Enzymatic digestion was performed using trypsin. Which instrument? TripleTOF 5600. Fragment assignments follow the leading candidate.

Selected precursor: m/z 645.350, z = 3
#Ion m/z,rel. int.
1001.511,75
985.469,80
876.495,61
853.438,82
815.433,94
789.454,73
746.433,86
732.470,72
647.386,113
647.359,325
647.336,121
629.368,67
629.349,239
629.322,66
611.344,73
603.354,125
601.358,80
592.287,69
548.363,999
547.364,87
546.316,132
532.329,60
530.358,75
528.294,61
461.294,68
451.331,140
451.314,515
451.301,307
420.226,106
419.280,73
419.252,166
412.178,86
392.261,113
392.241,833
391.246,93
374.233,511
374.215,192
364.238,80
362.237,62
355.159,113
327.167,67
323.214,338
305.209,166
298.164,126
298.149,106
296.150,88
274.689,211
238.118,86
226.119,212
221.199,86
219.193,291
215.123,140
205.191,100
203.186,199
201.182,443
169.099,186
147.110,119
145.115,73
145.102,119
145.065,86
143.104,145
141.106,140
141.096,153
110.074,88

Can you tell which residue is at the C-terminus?
Lysine (K).

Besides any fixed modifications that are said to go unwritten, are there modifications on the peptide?
Yes, as follows: an iTRAQ 8-plex tag on the N-terminus and an iTRAQ 8-plex tag on K15.

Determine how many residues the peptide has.
Residues: 15.

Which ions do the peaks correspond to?
- y1 +K(+304.21), 451.31
- y2 +P, 548.36
- y2++, 274.69
- y3++ +P, 323.21
- y6 +SGS, 876.50
- b1 +(+304.21)-S, 392.24
- b3 +PG, 546.32
- b4 +T, 647.36
- b8, 1001.51
- y2-H2O, 530.36
- b3-H2O, 528.29
- b4-H2O, 629.35
- a2, 461.29
- int. PAGE, 355.16
- int. PAGEG, 412.18
- cleaved tag, 305.21

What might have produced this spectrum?
(+304.21)-SPGTPAGEGSGSPPK(+304.21) - secure

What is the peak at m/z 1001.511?
It is b8 at m/z 1001.511: the first 8 residues (SPGTPAGE), charge 1+.

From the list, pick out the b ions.
b1, b3, b4 and b8.

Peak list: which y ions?
y1, y2, y3 and y6.